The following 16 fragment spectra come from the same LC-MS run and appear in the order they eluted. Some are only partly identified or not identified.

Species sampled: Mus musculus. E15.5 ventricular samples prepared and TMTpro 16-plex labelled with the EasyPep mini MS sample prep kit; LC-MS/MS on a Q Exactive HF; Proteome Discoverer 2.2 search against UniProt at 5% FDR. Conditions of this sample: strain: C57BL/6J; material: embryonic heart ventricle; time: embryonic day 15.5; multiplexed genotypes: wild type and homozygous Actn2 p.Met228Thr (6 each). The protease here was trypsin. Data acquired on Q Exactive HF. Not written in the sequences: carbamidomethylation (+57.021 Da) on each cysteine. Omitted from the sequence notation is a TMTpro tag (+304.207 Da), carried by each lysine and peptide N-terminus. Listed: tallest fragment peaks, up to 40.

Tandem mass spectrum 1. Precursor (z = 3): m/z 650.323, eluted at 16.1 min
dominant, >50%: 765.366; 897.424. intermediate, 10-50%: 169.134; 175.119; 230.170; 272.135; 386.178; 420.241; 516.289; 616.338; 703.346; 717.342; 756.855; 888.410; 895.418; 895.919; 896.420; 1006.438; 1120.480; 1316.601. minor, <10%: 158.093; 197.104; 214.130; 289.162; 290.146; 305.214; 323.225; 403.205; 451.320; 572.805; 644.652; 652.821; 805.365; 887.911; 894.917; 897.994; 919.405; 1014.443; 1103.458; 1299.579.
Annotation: y1-NH3 = 158.093, y1 = 175.119, internal GR = 214.130, y2-NH3 = 272.135, y2 = 289.162, cleaved tag = 305.214, y3-NH3 = 386.178, y3 = 403.205, b1 = 420.241, y4 = 516.289, b8^2+ = 572.805, b3-NH3 = 616.338, precursor-NH3^3+ = 644.652, b9^2+ = 652.821, b10^2+ = 717.342, y13-NH3^2+ = 756.855, y13^2+ = 765.366, y6 = 805.365, y7 = 919.405, y8 = 1006.438, y9-NH3 = 1103.458, y9 = 1120.480, y11-NH3 = 1299.579, y11 = 1316.601
Peptide call: DGRPVNSNCEINNR, near certain, 99%
Matched intensity: 62%
Bond coverage: 11 of 13
Organism: Mus musculus
Order not shown by the fragments: G2-R3, P4-V5

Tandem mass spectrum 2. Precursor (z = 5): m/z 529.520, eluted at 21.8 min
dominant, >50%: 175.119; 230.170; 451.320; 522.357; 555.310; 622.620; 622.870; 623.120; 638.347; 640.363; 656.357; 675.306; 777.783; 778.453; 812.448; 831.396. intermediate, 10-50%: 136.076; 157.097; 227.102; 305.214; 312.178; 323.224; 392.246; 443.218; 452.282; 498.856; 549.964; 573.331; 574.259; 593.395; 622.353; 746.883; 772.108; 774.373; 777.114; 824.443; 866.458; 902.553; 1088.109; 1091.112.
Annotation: cleaved tag = 305.214, y1 = 451.320, y3^2+ = 498.856, b11^3+ = 549.964, b2-NH3 = 573.331, b11^2+ = 824.443, b13-H2O^2+ = 1088.109
Peptide call: ERLEAQTRPFDLKK, toss-up, 60%
Likely also present: SYTVGVTMMHR, charge 3, m/z 529.28; its peaks: y1 = 175.119, y2 = 312.178, y3 = 443.218, b2 = 555.310, y4 = 574.259, b3 = 656.357, y5 = 675.306, y6 = 774.373, b5 = 812.448, y7 = 831.396

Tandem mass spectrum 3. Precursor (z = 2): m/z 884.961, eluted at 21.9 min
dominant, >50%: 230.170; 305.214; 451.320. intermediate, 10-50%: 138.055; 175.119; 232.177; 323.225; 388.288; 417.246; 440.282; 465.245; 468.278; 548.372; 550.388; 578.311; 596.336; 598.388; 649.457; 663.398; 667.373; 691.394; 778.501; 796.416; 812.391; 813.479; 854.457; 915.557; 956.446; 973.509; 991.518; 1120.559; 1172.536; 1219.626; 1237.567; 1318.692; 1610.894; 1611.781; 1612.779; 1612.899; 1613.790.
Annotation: cleaved tag = 305.214, a1 = 440.282, y1 = 451.320, b1 = 468.278, b2 = 596.336, y2 = 598.388, b3 = 667.373, b4 = 796.416, y4 = 813.479, b5 = 956.446, y5 = 973.509
Peptide call: YQAECSQFK, near certain, 99%
Matched intensity: 39%
Bond coverage: 7 of 8
Organism: Mus musculus
Order not shown by the fragments: S6-Q7

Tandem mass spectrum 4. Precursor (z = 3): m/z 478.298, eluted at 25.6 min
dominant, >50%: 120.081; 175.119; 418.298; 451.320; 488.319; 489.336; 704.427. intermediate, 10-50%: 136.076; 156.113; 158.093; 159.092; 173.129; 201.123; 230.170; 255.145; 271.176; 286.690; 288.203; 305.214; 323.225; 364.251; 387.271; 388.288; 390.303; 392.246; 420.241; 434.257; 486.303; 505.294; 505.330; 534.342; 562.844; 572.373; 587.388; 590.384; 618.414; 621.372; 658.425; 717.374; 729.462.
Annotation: y1-NH3 = 158.093, internal VT-CO = 173.129, y1 = 175.119, internal VT = 201.123, y2-NH3 = 271.176, y2 = 288.203, cleaved tag = 305.214, y3 = 387.271, a1 = 390.303, b1 = 418.298, y4 = 488.319, b2 = 489.336, b3-H2O = 572.373, y5 = 587.388, b3 = 590.384, y6 = 658.425, b4 = 704.427, y7 = 729.462
Peptide call: LATNAAVTVLR, near certain, 99%
Matched intensity: 55%
Bond coverage: 10 of 10
Order not shown by the fragments: none

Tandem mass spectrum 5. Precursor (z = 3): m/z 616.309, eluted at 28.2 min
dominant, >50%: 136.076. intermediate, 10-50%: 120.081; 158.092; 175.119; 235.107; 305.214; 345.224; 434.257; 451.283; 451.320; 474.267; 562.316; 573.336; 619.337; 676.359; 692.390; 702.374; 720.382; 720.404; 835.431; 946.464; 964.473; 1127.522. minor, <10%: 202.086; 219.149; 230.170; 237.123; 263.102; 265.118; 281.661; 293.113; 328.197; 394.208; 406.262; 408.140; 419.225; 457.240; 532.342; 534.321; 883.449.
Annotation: imm F = 120.081, imm Y = 136.076, y1-NH3 = 158.092, y1 = 175.119, internal DF-CO = 235.107, internal TY-CO = 237.123, internal DF = 263.102, internal TY = 265.118, internal YE = 293.113, cleaved tag = 305.214, y3-NH3 = 328.197, y3 = 345.224, a1 = 406.262, internal YED = 408.140, b1 = 434.257, y4-NH3 = 457.240, y4 = 474.267, a2 = 534.321, b2 = 562.316, y5 = 573.336, b3 = 619.337, a4 = 692.390, b4-H2O = 702.374, b4 = 720.382, y6 = 720.404, y7 = 835.431, b5 = 883.449, y8-H2O = 946.464, y8 = 964.473, b7 = 1127.522
Peptide call: EQGTYEDFVEGLR, near certain, 99%
Matched intensity: 89%
Bond coverage: 11 of 12
Organism: Mus musculus
Order not shown by the fragments: G11-L12

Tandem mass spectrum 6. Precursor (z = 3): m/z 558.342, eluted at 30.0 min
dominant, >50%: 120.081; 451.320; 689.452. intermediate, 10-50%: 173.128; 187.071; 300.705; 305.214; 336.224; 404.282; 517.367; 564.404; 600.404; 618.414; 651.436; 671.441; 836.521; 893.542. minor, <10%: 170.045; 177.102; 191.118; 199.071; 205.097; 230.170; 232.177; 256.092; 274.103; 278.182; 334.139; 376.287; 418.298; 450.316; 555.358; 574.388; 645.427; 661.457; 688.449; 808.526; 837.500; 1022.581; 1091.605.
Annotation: imm F = 120.081, internal FG-CO = 177.102, internal GE = 187.071, internal FG = 205.097, internal GES-H2O = 256.092, internal GES = 274.103, cleaved tag = 305.214, internal FGE = 334.139, a1 = 376.287, b1 = 404.282, y1 = 451.320, b2 = 517.367, y2 = 564.404, b3-H2O = 600.404, b3 = 618.414, y3 = 651.436, a4 = 661.457, b4-H2O = 671.441, b4 = 689.452, a5 = 808.526, b5 = 836.521, y5 = 837.500, b6 = 893.542, b7 = 1022.581, b8-H2O = 1091.605
Peptide call: VLTAFGESIK, near certain, 99%
Matched intensity: 86%
Bond coverage: 9 of 9
Organism: Mus musculus
Order not shown by the fragments: none

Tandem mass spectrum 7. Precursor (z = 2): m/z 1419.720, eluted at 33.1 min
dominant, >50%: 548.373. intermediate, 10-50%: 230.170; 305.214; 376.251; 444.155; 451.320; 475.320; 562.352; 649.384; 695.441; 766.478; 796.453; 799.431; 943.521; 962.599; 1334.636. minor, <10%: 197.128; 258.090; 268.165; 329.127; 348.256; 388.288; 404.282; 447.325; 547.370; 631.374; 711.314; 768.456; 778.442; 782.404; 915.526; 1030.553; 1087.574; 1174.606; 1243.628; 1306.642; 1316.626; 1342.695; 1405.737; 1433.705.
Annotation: internal VP = 197.128, internal PC = 258.090, internal PVA = 268.165, cleaved tag = 305.214, internal PCA = 329.127, a1 = 348.256, b1 = 376.251, internal PCAD = 444.155, a2 = 447.325, y1 = 451.320, b2 = 475.320, y2 = 548.373, b3 = 562.352, b4-H2O = 631.374, b4 = 649.384, y3 = 695.441, y4 = 766.478, a5 = 768.456, b5-H2O = 778.442, b5 = 796.453, a6 = 915.526, b6 = 943.521, y6 = 962.599, b7 = 1030.553, b8 = 1087.574, b9 = 1174.606, a10 = 1306.642, b10-H2O = 1316.626, b10 = 1334.636, y10 = 1405.737, b11 = 1433.705
Peptide call: AVSSFFSGSCVPCADPVAFPK, very likely, 90%
Matched intensity: 86%
Bond coverage: 16 of 20
Order not shown by the fragments: P12-D15, P16-V17

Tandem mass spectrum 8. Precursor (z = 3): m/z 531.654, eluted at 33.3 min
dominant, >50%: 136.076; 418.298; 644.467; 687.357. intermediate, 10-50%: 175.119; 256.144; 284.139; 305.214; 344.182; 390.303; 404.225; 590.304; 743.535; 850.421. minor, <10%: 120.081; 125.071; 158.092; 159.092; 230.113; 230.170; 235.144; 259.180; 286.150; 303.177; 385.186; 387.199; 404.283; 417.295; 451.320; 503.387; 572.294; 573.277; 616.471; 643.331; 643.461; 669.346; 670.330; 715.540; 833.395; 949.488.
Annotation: imm Y = 136.076, y1-NH3 = 158.092, imm W = 159.092, y1 = 175.119, internal TQ = 230.113, internal PW-CO = 256.144, internal PW = 284.139, y2-NH3 = 286.150, y2 = 303.177, cleaved tag = 305.214, y5^2+ = 344.182, internal PWT = 385.186, y3-NH3 = 387.199, a1 = 390.303, y3 = 404.225, b1 = 418.298, a2 = 503.387, y4-H2O = 572.294, y4-NH3 = 573.277, y4 = 590.304, a3 = 616.471, b3 = 644.467, y5-H2O = 669.346, y5-NH3 = 670.330, y5 = 687.357, a4 = 715.540, b4 = 743.535, y6-NH3 = 833.395, y6 = 850.421, y7 = 949.488
Peptide call: LLIVYPWTQR, near certain, 99%
Matched intensity: 93%
Bond coverage: 8 of 9
Order not shown by the fragments: none

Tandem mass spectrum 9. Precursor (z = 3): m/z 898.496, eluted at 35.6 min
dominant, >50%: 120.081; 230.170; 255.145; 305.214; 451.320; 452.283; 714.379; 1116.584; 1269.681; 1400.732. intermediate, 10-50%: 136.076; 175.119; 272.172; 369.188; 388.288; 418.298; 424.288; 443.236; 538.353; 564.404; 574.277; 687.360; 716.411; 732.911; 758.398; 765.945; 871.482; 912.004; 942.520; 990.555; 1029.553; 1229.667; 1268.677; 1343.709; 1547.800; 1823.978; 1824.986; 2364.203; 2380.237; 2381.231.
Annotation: imm F = 120.081, y1 = 175.119, y2-NH3 = 255.145, y2 = 272.172, cleaved tag = 305.214, y3-NH3 = 369.188, a1 = 424.288, y4 = 443.236, b1 = 452.283, y5 = 574.277, y6 = 687.360, b3 = 714.379, b7^2+ = 732.911, y7 = 758.398, y8 = 871.482, b11^2+ = 912.004, y9 = 942.520, y16^2+ = 990.555, y10 = 1029.553, y11 = 1116.584, y12 = 1229.667, y13 = 1343.709, y14 = 1400.732, y15 = 1547.800
Peptide call: FFDKFGNLSSALAIMGNPR, near certain, 99%
Matched intensity: 60%
Bond coverage: 16 of 18
Organism: Mus musculus
Order not shown by the fragments: F2-D3, G16-N17

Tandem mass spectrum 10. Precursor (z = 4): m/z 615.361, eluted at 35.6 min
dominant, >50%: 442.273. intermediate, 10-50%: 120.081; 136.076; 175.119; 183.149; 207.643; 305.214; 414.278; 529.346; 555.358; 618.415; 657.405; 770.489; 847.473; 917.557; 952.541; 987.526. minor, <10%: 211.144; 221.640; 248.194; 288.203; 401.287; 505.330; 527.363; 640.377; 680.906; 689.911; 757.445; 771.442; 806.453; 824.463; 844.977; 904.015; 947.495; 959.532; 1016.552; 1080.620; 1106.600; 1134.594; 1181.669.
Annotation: imm F = 120.081, imm Y = 136.076, y1 = 175.119, internal IP-CO = 183.149, internal IP = 211.144, b1^2+ = 221.640, y2 = 288.203, cleaved tag = 305.214, y3 = 401.287, a1 = 414.278, b1 = 442.273, a2 = 527.363, y4 = 529.346, b2 = 555.358, y5-NH3 = 640.377, y5 = 657.405, b10-H2O^2+ = 680.906, b10^2+ = 689.911, y6 = 770.489, b11^2+ = 771.442, b12^2+ = 844.977, y14^2+ = 847.473, y15^2+ = 904.015, y7 = 917.557, y16^2+ = 952.541, y8 = 1080.620, y9 = 1181.669
Peptide call: HIPIAGRDITYFIQQLLR, near certain, 99%
Matched intensity: 82%
Bond coverage: 13 of 17
Order not shown by the fragments: A5-I9

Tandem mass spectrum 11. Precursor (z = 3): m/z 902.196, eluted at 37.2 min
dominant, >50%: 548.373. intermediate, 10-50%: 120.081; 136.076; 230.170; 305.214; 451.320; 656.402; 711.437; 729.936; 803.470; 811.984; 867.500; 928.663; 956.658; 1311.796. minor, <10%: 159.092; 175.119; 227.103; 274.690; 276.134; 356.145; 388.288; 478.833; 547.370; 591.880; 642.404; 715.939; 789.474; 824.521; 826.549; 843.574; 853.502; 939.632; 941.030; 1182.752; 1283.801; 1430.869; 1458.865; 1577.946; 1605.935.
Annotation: imm F = 120.081, imm Y = 136.076, internal PE = 227.103, y2^2+ = 274.690, internal FQ = 276.134, cleaved tag = 305.214, internal PEE = 356.145, y1 = 451.320, b6^2+ = 478.833, y2 = 548.373, b8^2+ = 591.880, b9^2+ = 656.402, y3 = 711.437, b10^2+ = 729.936, b11^2+ = 803.470, y4 = 824.521, b5-NH3 = 826.549, b5 = 843.574, b12^2+ = 867.500, a6 = 928.663, b6-NH3 = 939.632, b13^2+ = 941.030, b6 = 956.658, b8 = 1182.752, a9 = 1283.801, b9 = 1311.796, a10 = 1430.869, b10 = 1458.865, a11 = 1577.946, b11 = 1605.935
Peptide call: VRLGLIPEEFFQFLYPK, near certain, 99%
Matched intensity: 85%
Bond coverage: 11 of 16
Organism: Mus musculus
Order not shown by the fragments: V1-L5, P7-E8

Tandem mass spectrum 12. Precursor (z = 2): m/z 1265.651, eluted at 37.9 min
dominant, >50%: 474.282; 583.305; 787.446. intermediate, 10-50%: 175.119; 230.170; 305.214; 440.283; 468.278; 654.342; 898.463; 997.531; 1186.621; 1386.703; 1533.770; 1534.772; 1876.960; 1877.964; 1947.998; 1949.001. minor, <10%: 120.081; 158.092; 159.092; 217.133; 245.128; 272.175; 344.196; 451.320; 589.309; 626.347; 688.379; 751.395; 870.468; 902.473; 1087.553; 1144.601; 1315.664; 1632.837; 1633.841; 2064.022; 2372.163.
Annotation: imm F = 120.081, y1-NH3 = 158.092, imm W = 159.092, y1 = 175.119, internal PF-CO = 217.133, internal PF = 245.128, cleaved tag = 305.214, internal PFV = 344.196, a1 = 440.283, b1 = 468.278, y3 = 474.282, b2 = 583.305, y4 = 589.309, a3 = 626.347, b3 = 654.342, y5 = 688.379, b4 = 751.395, y6 = 787.446, a5 = 870.468, b5 = 898.463, y7 = 902.473, b6 = 997.531, y9 = 1087.553, b7 = 1144.601, y10 = 1186.621, y11 = 1315.664, y12 = 1386.703, y13 = 1533.770, y13 13C = 1534.772, y14 = 1632.837, y14 13C = 1633.841, y16 = 1876.960, y16 13C = 1877.964, y17 = 1947.998, y17 13C = 1949.001
Peptide call: YDAPFVFAEVNADVVDWIR, near certain, 99%
Matched intensity: 93%
Bond coverage: 16 of 18
Organism: Mus musculus
Order not shown by the fragments: N11-A12, W17-I18

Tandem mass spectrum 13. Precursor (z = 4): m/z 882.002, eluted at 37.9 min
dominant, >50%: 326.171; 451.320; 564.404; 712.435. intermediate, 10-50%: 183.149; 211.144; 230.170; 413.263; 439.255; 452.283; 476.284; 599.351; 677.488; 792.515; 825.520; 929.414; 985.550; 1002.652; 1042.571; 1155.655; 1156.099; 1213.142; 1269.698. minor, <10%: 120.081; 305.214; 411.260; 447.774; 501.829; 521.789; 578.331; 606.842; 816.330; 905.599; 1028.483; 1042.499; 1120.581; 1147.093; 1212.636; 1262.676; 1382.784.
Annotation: imm F = 120.081, internal PL-CO = 183.149, internal PL = 211.144, cleaved tag = 305.214, internal PLD = 326.171, internal PLDL = 439.255, y1 = 451.320, b1 = 452.283, y6^2+ = 501.829, y2 = 564.404, b2 = 599.351, y3 = 677.488, b3 = 712.435, y4 = 792.515, b4 = 825.520, y5 = 905.599, b5 = 985.550, y6 = 1002.652, b6 = 1042.571, b18^2+ = 1120.581, b19-H2O^2+ = 1147.093, b7 = 1155.655, b19^2+ = 1156.099, b20^2+ = 1212.636, b20^2+ 13C = 1213.142, b9 = 1269.698, b10 = 1382.784
Peptide call: FFLLCGLGGIISCGTTHTALVPLDLIK, near certain, 99%
Matched intensity: 87%
Bond coverage: 18 of 26
Organism: Mus musculus
Order not shown by the fragments: I11-T18

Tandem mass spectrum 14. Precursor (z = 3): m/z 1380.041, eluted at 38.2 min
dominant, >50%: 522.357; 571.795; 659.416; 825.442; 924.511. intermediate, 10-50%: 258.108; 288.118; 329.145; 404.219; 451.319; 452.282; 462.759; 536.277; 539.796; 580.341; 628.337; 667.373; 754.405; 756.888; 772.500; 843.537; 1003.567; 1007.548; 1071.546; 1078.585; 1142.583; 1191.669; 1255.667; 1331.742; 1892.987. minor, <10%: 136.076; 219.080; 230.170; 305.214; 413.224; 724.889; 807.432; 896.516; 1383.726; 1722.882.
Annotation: imm Y = 136.076, internal M[Oxidation]A = 219.080, internal QE = 258.108, internal EAS = 288.118, cleaved tag = 305.214, internal QEA = 329.145, y1 = 451.319, b1 = 452.282, y2 = 522.357, b2 = 580.341, y3 = 659.416, b3 = 667.373, b4 = 754.405, y4 = 772.500, b5-H2O = 807.432, b5 = 825.442, y5 = 843.537, a6 = 896.516, b6 = 924.511, y6 = 1003.567, b7-CH4SO = 1007.548, b7 = 1071.546, b8-CH4SO = 1078.585, b8 = 1142.583, b9-CH4SO = 1191.669, b9 = 1255.667, y9 = 1331.742, b10 = 1383.726, y12 = 1722.882, y14 = 1892.987
Peptide call: FQSSAVM[Oxidation]ALQEASEAYLVGLFEDTNLCAIHAK, near certain, 99%
Matched intensity: 76%
Bond coverage: 19 of 31
Order not shown by the fragments: E11-V18, G19-L20, F21-D23, T24-L26

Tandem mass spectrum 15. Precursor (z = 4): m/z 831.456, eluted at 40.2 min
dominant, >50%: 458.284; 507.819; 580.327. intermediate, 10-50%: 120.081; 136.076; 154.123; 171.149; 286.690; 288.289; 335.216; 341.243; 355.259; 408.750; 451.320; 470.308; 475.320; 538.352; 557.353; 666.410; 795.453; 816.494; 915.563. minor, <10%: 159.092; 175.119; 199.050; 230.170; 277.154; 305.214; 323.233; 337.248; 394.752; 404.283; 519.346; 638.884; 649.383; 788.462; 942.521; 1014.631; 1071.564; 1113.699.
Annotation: imm F = 120.081, imm Y = 136.076, imm W = 159.092, cleaved tag = 305.214, b1 = 404.283, y1 = 451.320, b2 = 475.320, y2 = 538.352, y3-NH3 = 649.383, y3 = 666.410, y4 = 795.453, b5 = 816.494, b6 = 915.563, y5 = 942.521, b7 = 1014.631, y6 = 1071.564, b8 = 1113.699
Peptide call: VAPPFVVVYLIYTWGNQEFEQSK, near certain, 99%
Matched intensity: 37%
Bond coverage: 12 of 22
Organism: Mus musculus
Order not shown by the fragments: P3-F5, Y9-Q17

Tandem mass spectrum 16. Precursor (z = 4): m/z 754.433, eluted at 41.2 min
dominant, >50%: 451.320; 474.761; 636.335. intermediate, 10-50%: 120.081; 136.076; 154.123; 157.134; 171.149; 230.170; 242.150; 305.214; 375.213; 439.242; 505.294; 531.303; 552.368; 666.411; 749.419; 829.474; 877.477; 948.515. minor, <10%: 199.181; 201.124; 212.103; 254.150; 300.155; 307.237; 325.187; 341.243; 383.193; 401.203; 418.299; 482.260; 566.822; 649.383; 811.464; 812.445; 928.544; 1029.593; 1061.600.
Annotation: imm Y = 136.076, internal SL = 201.124, internal LQ = 242.150, internal EAV = 300.155, cleaved tag = 305.214, internal ASLE = 401.203, y1 = 451.320, b2 = 505.294, y2 = 552.368, b3 = 636.335, y3-NH3 = 649.383, y3 = 666.411, b4 = 749.419, y4-H2O = 811.464, y4-NH3 = 812.445, y4 = 829.474, b5 = 877.477, y5 = 928.544, b6 = 948.515, y6 = 1029.593, b7 = 1061.600
Peptide call: AEMLQALASLEAVLLQTVYNTK, near certain, 99%
Matched intensity: 62%
Bond coverage: 12 of 21
Organism: Mus musculus
Order not shown by the fragments: A1-E2, A8-Q16